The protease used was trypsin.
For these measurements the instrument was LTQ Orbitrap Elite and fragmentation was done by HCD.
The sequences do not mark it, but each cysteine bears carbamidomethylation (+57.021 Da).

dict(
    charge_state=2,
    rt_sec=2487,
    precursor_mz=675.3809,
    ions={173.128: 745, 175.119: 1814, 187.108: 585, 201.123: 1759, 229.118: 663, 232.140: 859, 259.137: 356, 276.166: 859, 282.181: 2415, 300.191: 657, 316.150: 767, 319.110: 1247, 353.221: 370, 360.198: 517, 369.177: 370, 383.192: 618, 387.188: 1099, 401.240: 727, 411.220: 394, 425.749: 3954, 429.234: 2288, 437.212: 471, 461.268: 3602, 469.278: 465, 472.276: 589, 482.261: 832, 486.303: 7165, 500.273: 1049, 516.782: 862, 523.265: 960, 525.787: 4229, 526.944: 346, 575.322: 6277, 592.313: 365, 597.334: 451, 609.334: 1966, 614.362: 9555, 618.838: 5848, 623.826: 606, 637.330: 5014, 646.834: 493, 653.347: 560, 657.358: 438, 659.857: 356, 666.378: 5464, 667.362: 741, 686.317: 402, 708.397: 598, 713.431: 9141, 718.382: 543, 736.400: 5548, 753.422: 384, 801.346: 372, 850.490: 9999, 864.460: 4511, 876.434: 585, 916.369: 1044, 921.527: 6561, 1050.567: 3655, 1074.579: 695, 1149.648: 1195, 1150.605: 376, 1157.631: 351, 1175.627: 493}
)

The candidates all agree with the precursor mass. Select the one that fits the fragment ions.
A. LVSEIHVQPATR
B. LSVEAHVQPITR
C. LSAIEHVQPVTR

Option B.

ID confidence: confident, 99%
Fragment annotation: a2 173.128, y1 175.119, internal SV 187.108, b2 201.123, internal VE 229.118, y2-NH3 259.137, y2 276.166, b3-H2O 282.181, b3 300.191, internal SVE 316.150, internal SVEA 387.188, a4 401.240, b4-H2O 411.220, y7²⁺ 425.749, b4 429.234, internal VEAH 437.212, y8²⁺ 461.268, y4-NH3 469.278, a5 472.276, b5-H2O 482.261, y4 486.303, b5 500.273, y9-H2O²⁺ 516.782, y9²⁺ 525.787, y10²⁺ 575.322, y5-NH3 597.334, a6 609.334, y5 614.362, y11²⁺ 618.838, b6 637.330, parent-H2O²⁺ 666.378, y6 713.431, b7-H2O 718.382, b7 736.400, y7 850.490, b8 864.460, y8 921.527, y9 1050.567, y10 1149.648, b11-H2O 1157.631